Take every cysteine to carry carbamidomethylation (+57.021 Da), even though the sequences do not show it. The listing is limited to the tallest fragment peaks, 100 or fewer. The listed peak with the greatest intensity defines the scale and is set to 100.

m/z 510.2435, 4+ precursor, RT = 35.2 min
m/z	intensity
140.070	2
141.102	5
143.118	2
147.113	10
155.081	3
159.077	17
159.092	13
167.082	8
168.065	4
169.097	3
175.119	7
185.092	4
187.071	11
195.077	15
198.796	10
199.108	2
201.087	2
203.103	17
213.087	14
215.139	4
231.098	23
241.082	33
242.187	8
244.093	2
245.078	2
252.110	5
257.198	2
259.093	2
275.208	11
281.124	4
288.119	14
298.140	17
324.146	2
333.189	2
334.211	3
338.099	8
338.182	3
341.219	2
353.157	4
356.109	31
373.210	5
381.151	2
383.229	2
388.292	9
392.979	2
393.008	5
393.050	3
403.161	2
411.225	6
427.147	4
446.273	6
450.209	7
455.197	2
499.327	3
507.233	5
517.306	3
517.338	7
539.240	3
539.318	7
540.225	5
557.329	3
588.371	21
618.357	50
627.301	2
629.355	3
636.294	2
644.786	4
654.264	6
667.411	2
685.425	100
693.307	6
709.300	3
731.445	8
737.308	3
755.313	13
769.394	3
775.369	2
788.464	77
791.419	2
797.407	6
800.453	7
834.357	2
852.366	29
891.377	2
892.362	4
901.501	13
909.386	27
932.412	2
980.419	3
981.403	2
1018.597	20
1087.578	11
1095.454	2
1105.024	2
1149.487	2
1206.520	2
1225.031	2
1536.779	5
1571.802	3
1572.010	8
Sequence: EEDAGPTNHWTDPAELKK
Reliability: secure
Mods: none
Formula: C88H132N24O32
Precursor error: +0.5 ppm
Share of listed intensity explained: 42%
Backbone bonds with an ion: 12 of 17
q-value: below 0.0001
Source protein: Phosphoenolpyruvate carboxykinase [GTP] (pckG, A0A0B7H049)
Residues: 83-100
Measured neutral mass: 2036.945 Da
Order taken from the database: D3-A4, P6-H9
Explained peaks: 147.11 is y1 | 159.09 is immonium W | 231.10 is a2 | 241.08 is b2-H2O | 244.09 is internal DAG | 257.20 is y2-H2O | 259.09 is b2 | 275.21 is y2 | 298.14 is internal PAE | 334.21 is y6-H2O^2 | 353.16 is internal TNH | 356.11 is b3-H2O | 388.29 is y3 | 403.16 is internal WTD | 411.23 is internal PAEL | 427.15 is b4-H2O | 450.21 is internal PTNH | 499.33 is y4-H2O | 517.34 is y4 | 539.24 is internal TNHW | 539.32 is internal PAELK | 540.23 is internal HWTD | 588.37 is y5 | 636.29 is internal PTNHW | 667.41 is y6-H2O | 685.43 is y6 | 797.41 is y14^2 | 800.45 is y7 | 901.50 is y8 | 1087.58 is y9 | 1536.78 is y13

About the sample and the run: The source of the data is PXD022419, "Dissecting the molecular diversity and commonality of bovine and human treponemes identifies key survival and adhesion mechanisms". Sample conditions: organism: Treponema phagedenis; material: cell pellet. The protease used was trypsin. Measurements were performed with Q Exactive as the instrument.